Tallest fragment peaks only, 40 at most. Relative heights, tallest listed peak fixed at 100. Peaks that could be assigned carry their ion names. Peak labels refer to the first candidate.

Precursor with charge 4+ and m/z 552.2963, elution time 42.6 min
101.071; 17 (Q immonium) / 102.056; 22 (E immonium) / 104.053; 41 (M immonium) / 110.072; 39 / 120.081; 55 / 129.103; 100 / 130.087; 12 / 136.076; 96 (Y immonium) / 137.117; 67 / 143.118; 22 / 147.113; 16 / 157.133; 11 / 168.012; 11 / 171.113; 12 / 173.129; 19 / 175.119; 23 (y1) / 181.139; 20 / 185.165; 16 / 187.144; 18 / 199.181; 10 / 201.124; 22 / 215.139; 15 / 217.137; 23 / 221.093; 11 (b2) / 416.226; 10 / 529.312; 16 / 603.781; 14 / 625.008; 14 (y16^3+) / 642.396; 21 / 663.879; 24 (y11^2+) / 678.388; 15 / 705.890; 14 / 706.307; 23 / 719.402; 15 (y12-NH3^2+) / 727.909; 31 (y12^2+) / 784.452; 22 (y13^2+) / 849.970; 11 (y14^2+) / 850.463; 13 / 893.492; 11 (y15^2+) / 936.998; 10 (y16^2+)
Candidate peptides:
* YGISSMIQSQEKPDRVLVR (90%)
Chemical formula: C95H160N28O30S | Calculated monoisotopic mass: 2205.1576 Da | Error: -0.7 ppm | Organism: Homo sapiens | Stretches of unproven order: Y1-G2, S9-V18

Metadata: Sample: Homo sapiens. The digest was prepared with trypsin. Fragmentation | HCD.